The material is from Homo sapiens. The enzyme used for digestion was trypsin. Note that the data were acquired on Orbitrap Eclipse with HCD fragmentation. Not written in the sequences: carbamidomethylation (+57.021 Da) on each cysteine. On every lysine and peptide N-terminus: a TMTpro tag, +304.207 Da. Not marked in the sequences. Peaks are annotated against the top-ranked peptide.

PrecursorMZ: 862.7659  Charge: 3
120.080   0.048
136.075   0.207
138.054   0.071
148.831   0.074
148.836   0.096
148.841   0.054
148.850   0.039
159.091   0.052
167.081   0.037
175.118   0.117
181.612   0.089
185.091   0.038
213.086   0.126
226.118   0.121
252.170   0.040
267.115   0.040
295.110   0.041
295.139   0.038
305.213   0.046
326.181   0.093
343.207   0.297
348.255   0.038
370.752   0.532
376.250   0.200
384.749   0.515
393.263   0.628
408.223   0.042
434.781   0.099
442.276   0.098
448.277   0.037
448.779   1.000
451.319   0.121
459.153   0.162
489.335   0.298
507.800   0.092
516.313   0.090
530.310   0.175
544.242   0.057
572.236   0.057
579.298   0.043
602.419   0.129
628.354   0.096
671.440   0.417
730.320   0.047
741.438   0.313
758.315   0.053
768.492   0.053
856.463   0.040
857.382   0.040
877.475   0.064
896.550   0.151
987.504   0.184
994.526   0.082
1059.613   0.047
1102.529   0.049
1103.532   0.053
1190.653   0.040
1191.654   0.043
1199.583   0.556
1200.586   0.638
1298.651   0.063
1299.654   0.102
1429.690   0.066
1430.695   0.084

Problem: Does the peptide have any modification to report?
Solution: Yes, it has phosphorylation on S4.

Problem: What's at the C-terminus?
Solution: R (arginine).

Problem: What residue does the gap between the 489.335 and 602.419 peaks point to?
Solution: The difference is 113.084, which corresponds to leucine or isoleucine (L/I), residue mass 113.084.

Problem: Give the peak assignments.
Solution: imm(Y) 136.075, imm(W) 159.091, y1 175.118, tag ion 305.213, y3-NH3 326.181, y3 343.207, a1 348.255, b1 376.250, y4 442.276, int. PDMD 459.153, b2 489.335, int. PDMDL 572.236, b3 602.419, y5 628.354, b4-H3PO4 671.440, y6 741.438, int. PDMDLW 758.315, b5-H3PO4 768.492, y7 856.463, b6-H3PO4 896.550, y8 987.504, b6 994.526, b7-H3PO4 1059.613, y9 1102.529, y9 13C 1103.532, b8-H3PO4 1190.653, b8-H3PO4 13C 1191.654, y10 1199.583, y10 13C 1200.586, y11 1298.651, y12 1429.690, y12 13C 1430.695

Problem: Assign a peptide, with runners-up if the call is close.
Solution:
1. ALLS(ph)PQYMVPDMDLWVPAR	firm, 99%

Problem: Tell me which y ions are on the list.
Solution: y1, y3, y4, y5, y6, y7, y8, y9, y10, y11 and y12.

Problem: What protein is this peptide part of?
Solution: snRNA-activating protein complex subunit 4 (SNAPC4, Q5SXM2), residues 558 to 576.

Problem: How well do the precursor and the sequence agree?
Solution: The error is +0.4 ppm relative to the theoretical m/z of 862.7655.

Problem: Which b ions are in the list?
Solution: b1, b2, b3 and b6.